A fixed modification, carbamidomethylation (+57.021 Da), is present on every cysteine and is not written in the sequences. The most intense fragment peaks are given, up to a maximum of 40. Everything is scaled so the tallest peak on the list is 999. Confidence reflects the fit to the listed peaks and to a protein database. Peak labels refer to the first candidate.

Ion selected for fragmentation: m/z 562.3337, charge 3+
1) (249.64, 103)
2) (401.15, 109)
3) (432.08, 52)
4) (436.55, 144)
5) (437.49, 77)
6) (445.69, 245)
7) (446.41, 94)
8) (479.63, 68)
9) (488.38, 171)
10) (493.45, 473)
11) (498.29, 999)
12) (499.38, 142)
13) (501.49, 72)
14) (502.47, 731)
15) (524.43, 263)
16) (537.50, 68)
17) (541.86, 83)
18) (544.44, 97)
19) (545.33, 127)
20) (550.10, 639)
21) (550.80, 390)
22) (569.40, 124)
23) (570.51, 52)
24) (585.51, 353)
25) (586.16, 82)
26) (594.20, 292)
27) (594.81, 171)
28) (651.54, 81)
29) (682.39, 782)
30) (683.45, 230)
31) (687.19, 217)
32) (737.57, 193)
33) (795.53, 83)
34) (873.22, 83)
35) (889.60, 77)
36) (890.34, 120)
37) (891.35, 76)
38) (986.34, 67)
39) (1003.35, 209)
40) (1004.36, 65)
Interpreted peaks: 498.29 is y4; 682.39 is y6; 502.47 is b10(2+); 493.45 is b10-H2O(2+); 585.51 is b12-H2O(2+); 594.20 is b12(2+); 524.43 is y15(3+); 445.69 is b9(2+); 683.45 is y6 iso1; 687.19 is y13(2+) or b7-H2O; 1003.35 is b10; 737.57 is y14(2+); 436.55 is b9-H2O(2+); 499.38 is y4 iso1; 569.40 is y5; 890.34 is b9; 401.15 is y3 or b8-H2O(2+); 249.64 is y4(2+); 795.53 is y7; 651.54 is y12(2+); 891.35 is b9 iso1; 986.34 is b10-NH3; 1004.36 is b10 iso1; 570.51 is y5 iso1
Best match: NPTAAHLNALLAPLLR
Est. probability: 99%
PTMs: none | Formula: C76H129N23O20 | Calculated monoisotopic mass: 1683.9784 Da | Backbone bonds with an ion: 7 of 15 | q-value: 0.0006

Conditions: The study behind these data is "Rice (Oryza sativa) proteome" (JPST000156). Sample: Oryza sativa. Peptides were produced with trypsin as the protease. Mass spectrometer: LTQ Orbitrap. Fragments were measured at unit resolution, so match them within 0.5 m/z.